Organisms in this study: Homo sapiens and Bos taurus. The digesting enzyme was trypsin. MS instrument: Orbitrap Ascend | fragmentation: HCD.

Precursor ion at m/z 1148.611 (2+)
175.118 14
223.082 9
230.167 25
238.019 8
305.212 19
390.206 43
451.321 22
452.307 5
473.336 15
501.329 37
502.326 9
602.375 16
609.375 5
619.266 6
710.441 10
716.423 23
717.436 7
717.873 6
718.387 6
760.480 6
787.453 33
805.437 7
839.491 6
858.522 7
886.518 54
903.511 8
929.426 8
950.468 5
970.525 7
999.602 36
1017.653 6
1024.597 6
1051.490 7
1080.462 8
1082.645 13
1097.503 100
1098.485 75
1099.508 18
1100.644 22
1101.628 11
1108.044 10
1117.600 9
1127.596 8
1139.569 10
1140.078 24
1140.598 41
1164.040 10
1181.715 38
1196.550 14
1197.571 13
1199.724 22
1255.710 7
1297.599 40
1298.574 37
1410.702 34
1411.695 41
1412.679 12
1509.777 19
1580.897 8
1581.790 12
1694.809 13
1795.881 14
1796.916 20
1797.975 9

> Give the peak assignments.
175.118 is y1 +R; 390.206 is y3 +SQ; 619.266 is y5 +ND; 1097.503 is y9; 1196.550 is y10 +V; 1297.599 is y11 +T; 1410.702 is y12 +I; 1509.777 is y13 +V; 1694.809 is y15 +NA; 1795.881 is y16 +T; 501.329 is b2 +(+304.21)-PV; 602.375 is b3 +T; 716.423 is b4 +N; 787.453 is b5 +A; 886.518 is b6 +V; 999.602 is b7 +I; 1100.644 is b8 +T; 1199.724 is b9 +V; 1080.462 is y9-NH3; 1082.645 is b8-H2O; 1181.715 is b9-H2O; 473.336 is a2; 1140.078 is parent-NH3 2+; 305.212 is cleaved tag; 1411.695 is y12 M+1

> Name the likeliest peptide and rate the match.
1) (+304.21)-PVTNAVITVPAYFNDSQR: 0.99

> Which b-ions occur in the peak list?
b2, b3, b4, b5, b6, b7, b8 and b9.

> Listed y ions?
y1, y3, y5, y9, y10, y11, y12, y13, y15 and y16.